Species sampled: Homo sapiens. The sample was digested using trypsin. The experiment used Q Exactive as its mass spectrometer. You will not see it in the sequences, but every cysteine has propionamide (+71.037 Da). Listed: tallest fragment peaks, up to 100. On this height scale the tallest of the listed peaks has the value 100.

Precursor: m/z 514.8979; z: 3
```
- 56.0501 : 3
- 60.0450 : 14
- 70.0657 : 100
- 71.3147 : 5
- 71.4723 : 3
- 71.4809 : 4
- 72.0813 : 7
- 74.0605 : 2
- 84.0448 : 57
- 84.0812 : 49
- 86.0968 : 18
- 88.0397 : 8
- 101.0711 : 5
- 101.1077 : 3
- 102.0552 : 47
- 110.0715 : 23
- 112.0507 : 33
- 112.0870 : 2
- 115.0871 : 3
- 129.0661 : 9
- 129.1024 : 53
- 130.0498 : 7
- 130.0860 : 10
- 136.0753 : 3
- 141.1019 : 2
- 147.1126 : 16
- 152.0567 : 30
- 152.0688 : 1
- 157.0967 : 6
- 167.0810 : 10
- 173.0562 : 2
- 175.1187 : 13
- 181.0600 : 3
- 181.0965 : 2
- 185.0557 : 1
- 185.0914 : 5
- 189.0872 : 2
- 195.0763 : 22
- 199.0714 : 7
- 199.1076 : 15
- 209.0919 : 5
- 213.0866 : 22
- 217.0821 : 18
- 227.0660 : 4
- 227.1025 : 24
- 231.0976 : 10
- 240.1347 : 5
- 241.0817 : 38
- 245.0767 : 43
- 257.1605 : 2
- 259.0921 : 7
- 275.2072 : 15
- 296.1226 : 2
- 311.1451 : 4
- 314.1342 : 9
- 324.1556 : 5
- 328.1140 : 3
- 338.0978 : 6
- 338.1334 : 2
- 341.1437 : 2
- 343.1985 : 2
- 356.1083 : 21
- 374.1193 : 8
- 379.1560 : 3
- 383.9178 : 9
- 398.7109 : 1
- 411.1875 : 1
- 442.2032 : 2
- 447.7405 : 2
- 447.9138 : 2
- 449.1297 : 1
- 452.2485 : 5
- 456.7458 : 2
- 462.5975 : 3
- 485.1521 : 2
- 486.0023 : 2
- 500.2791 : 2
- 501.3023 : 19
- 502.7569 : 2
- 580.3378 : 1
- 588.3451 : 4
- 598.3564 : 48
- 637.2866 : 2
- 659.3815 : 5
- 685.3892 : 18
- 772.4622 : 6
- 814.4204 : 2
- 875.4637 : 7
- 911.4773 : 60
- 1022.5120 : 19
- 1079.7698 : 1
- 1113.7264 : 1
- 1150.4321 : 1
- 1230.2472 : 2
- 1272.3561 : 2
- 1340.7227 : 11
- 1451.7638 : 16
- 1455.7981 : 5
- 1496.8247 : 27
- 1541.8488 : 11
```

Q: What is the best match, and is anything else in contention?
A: EEDEEPESPPEKK
Reliability: 0.99

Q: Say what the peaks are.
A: 147.1126 [y1] | 74.0605 [y1++] | 275.2072 [y2] | 501.3023 [y4] | 598.3564 [y5] | 685.3892 [y6] | 343.1985 [y6++] | 814.4204 [y7] | 911.4773 [y8] | 259.0921 [b2] | 374.1193 [b3] | 129.1024 [y1-H2O] | 130.0860 [y1-NH3] | 580.3378 [y5-H2O] | 398.7109 [y7-H2O++] | 1022.5120 [y9-H2O] | 241.0817 [b2-H2O] | 356.1083 [b3-H2O] | 485.1521 [b4-H2O] | 102.0552 [a1] | 231.0976 [a2] | 296.1226 [int. PES-H2O] | 314.1342 [int. PES] | 324.1556 [int. PPE] | 411.1875 [int. PESP] | 452.2485 [int. PPEK] | 637.2866 [int. PESPPE] | 60.0450 [Imm-S] | 70.0657 [Imm-P] | 84.0448 [Imm-E-H2O] | 84.0812 [Imm-K-NH3] | 88.0397 [Imm-D] | 101.1077 [Imm-K]